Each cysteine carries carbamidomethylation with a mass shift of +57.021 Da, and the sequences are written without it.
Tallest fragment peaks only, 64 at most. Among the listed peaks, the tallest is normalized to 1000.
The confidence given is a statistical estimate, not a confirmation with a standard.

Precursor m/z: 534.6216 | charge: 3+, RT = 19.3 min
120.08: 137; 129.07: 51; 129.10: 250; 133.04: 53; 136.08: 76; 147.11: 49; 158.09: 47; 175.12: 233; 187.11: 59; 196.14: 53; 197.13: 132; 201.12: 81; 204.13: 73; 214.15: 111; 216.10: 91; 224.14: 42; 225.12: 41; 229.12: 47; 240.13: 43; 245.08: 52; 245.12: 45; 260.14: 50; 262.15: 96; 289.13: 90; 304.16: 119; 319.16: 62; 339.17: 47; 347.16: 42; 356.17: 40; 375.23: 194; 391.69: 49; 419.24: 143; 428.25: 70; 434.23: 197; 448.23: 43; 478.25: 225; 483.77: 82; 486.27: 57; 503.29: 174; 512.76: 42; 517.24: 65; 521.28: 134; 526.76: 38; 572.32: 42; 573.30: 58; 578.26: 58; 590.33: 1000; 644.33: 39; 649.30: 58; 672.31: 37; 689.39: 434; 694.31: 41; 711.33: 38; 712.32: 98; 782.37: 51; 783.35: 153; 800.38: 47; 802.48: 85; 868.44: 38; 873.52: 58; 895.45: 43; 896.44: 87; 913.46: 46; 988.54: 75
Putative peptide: QLDEKDALVSQLSR (prob. 99%)
Modifications: none; Elemental formula: C67H116N20O25; Theoretical neutral mass: 1600.8420 Da; Precursor mass error: +0.6 ppm; Cleavages seen: 9 of 13; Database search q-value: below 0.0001; Protein: Myosin-8 (MYH8, P13535); Protein's organism: Homo sapiens; Observed mass: 1600.843 Da
Annotated peaks: y5 (590.33); y6 (689.39); y1 (175.12); y3 (375.23); y4 (503.29); b7-NH3 (783.35); a2 (214.15); b6-NH3 (712.32); y2 (262.15); internal SQ (216.10); b8-NH3 (896.44); y7 (802.48); internal LS (201.12); y9 (988.54); internal KDAL (428.25); internal VS (187.11); y5-NH3 (573.30); y8 (873.52); internal DE (245.08); b7-H2O (782.37); b7-H2O^2+ (391.69); b3-H2O (339.17); y1-NH3 (158.09); internal LD (229.12); b7 (800.38); b8 (913.46); y2-NH3 (245.12); b8-H2O (895.45); b8-H2O^2+ (448.23); y5-H2O (572.32); b2-H2O (224.14); b2-NH3 (225.12); b6-H2O^2+ (356.17); b6-H2O (711.33)

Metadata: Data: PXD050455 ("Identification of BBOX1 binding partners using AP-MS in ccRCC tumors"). The sample under study is from Homo sapiens. Sample conditions: material: cell-derived xenograft tumor; extract: HA-agarose immunoprecipitate, tryptic digest. Digestion of the proteins employed trypsin. Instrument used: Q Exactive HF. Fragmentation used: HCD.